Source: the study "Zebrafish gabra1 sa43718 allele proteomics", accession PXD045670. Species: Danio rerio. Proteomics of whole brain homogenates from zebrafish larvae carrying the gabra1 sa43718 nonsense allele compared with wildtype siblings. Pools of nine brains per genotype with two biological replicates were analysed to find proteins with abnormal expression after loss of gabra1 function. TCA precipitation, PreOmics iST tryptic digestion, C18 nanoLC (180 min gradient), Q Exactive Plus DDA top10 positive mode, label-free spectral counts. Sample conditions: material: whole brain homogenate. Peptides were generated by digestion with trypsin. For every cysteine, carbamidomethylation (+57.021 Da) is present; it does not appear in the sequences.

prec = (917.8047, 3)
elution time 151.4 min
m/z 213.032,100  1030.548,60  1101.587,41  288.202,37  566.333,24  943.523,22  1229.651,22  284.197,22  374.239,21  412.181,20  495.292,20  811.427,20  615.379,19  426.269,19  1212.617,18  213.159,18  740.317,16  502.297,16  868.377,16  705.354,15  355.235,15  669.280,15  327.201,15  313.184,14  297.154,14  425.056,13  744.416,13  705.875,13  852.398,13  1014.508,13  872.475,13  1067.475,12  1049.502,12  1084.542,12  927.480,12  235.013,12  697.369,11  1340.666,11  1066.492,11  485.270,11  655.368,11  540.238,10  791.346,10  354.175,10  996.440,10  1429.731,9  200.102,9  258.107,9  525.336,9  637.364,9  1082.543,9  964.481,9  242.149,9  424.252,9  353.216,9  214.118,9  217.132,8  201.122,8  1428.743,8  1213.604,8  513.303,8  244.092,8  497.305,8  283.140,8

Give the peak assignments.
ion	m/z
internal-AQ	200.102
b2	213.159
internal-AAA	214.118
internal-LQ	242.149
internal-QD	244.092
internal-QE	258.107
b3	284.197
internal-PAQ	297.154
internal-VAAA	313.184
b4	355.235
y3	374.239
internal-PAQD	412.181
b5	426.269
y4-NH3	485.270
b6	497.305
y4	502.297
internal-PAQDQ	540.238
b7-H2O	566.333
y5	615.379
b8-H2O	637.364
b8	655.368
internal-PAQDQE	669.280
y13-H2O^2+	705.875
y6	744.416
y7	872.475
y8	943.523
y9	1030.548
y20^2+	1084.542
y10	1101.587
y11-NH3	1212.617
y11	1229.651
y12-NH3	1340.666
y13	1428.743

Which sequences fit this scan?
LVAAAASAPAQDQEAQQASAQELQNLK
Posterior probability: 99%

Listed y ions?
y3, y4, y5, y6, y7, y8, y9, y10, y11, y13 and y20.

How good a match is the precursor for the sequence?
The m/z should be 917.8018 in theory, so the error is +3.2 ppm.

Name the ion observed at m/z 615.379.
The ion y5 gives the peak at m/z 615.379; it corresponds to the last 5 residues (LQNLK), charge 1+.

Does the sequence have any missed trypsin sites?
Zero missed sites.